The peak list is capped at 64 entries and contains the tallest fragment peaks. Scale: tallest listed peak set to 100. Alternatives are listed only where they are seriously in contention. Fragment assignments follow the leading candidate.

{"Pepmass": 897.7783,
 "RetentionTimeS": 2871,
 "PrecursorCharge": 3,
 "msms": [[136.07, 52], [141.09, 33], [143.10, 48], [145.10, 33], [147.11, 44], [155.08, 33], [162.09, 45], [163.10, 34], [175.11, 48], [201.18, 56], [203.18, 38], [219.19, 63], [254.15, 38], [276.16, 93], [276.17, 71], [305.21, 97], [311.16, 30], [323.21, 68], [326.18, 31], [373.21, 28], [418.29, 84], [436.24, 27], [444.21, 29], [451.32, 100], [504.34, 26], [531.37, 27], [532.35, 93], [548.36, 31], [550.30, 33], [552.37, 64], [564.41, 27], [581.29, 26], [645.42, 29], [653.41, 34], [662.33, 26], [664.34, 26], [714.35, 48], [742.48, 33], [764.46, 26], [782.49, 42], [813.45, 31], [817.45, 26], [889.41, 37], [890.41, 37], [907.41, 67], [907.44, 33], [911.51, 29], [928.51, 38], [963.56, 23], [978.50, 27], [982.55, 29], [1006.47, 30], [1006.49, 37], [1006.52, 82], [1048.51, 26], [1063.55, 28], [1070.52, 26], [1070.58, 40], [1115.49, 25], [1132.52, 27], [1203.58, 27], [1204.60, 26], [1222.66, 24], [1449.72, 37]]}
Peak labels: 451.32 y1 +K[iTRAQ8plex] | 552.37 y2 +T | 653.41 y3 +T | 911.51 y5 +EE | 982.55 y6 +A | 550.30 b2 +[iTRAQ8plex]-MN | 664.34 b3 +N | 907.41 b5 +QD | 1006.49 b6 +V | 1449.72 b11 | 889.41 b5-H2O | 890.41 b5-NH3 | 1132.52 b8-H2O | 1203.58 b9-H2O | 978.50 a6
Plausible peptides:
1. [iTRAQ8plex]-MNNQDVGSAIDFLAEETTK[iTRAQ8plex] - high, 99%
Modifications: an iTRAQ 8-plex tag on the N-terminus and an iTRAQ 8-plex tag on K19
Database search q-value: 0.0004
Residues whose order the peaks leave open: M1-N2, Q4-D5, G7-D11, F12-L13

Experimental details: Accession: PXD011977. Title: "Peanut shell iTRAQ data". Species: Arachis hypogaea. Recorded for this sample: run type: fraction series; material: shell; extract: high-pH reversed-phase peptide fraction; itraq channels: mixed treatment conditions. Peptides were generated by digestion with trypsin. Mass spectrometer: TripleTOF 5600.